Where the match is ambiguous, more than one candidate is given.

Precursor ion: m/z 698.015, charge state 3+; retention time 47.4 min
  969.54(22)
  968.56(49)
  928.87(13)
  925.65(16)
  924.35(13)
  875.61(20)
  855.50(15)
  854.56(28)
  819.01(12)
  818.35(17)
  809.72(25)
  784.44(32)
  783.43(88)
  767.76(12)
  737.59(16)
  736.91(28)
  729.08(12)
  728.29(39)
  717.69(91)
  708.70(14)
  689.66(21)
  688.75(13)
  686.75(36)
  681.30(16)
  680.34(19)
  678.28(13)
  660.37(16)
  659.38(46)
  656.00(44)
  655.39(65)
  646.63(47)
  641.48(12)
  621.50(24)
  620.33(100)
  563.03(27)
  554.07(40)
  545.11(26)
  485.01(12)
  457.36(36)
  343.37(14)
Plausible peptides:
1) NKWETPPATVNAYYNPAR | 0.99
PTMs: none; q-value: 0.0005
Fragment matches:
343.37,y3
457.36,y4
485.01,y8++
554.07,b10-H2O++
563.03,b10++
620.33,y5 or y11++
646.63,b12-H2O++
655.39,b12++
659.38,b5
660.37,b5 13C
717.69,y13++
736.91,b13++
783.43,y6
784.44,y6 13C
818.35,b14++
854.56,y7
855.50,y7 13C
875.61,b15++
925.65,y16++
968.56,y8
969.54,y8 13C

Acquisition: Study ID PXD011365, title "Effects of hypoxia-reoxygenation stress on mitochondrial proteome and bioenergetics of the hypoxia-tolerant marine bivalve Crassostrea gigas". Source species: Magallana gigas. Peptides were produced with trypsin as the protease. Dissociation method: CID. Fragment m/z values are accurate only to about 0.5.